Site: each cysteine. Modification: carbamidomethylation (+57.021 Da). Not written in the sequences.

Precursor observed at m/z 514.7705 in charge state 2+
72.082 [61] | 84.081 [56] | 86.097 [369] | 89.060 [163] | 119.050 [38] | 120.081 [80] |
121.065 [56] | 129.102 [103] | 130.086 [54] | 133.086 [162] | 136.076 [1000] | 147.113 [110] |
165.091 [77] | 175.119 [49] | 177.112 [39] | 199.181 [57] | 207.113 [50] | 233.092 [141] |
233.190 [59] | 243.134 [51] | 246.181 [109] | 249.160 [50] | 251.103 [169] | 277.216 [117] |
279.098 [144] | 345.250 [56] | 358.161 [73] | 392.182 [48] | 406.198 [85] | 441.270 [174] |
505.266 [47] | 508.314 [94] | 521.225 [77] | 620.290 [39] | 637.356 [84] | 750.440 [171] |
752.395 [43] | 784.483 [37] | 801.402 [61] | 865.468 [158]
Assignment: YDLEYVVK, very high
Calculated monoisotopic mass: 1027.5226 Da; Error: +3.7 ppm; Intensity explained: 68%; Measured neutral mass: 1027.526 Da; Residues whose order the peaks leave open: none
What each peak is: 136.076 -> imm Y, 86.097 -> imm L/I, 750.440 -> y6+, 251.103 -> a2+, 865.468 -> y7+, 279.098 -> b2+, 147.113 -> y1+, 246.181 -> y2+, 129.102 -> y1-H2O+, 508.314 -> y4+, 406.198 -> int. LEY, 637.356 -> y5+, 521.225 -> b4+, 358.161 -> int. DLE, 72.082 -> imm V, 345.250 -> y3+, 84.081 -> imm K-NH3, 130.086 -> y1-NH3+, 243.134 -> int. LE, 392.182 -> b3+, 505.266 -> int. LEYV

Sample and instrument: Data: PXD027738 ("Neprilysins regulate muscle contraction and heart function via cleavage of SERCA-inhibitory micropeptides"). Organism(s): Drosophila melanogaster. The study asks how the Drosophila endopeptidase Neprilysin 4 (Nep4) regulates SERCA-inhibitory Sarcolamban micropeptides, and through them muscle contraction and heart function. In this dataset, anti-GFP pull-downs from third instar larvae expressing GFP-tagged Nep4 in muscle were run to find interaction partners. Label-free quantification was planned against GFP-only control genotypes. Conditions of this sample: material: third instar larvae; genotype: mef2-Gal4 > UAS-Nep4A::roGFP (muscle overexpression of GFP-tagged Nep4); treatment: bait: Nep4A::roGFP; extract: anti-GFP pull-down, on-bead tryptic digest. The protease here was trypsin. The mass spectrometer used for acquisition was Q Exactive.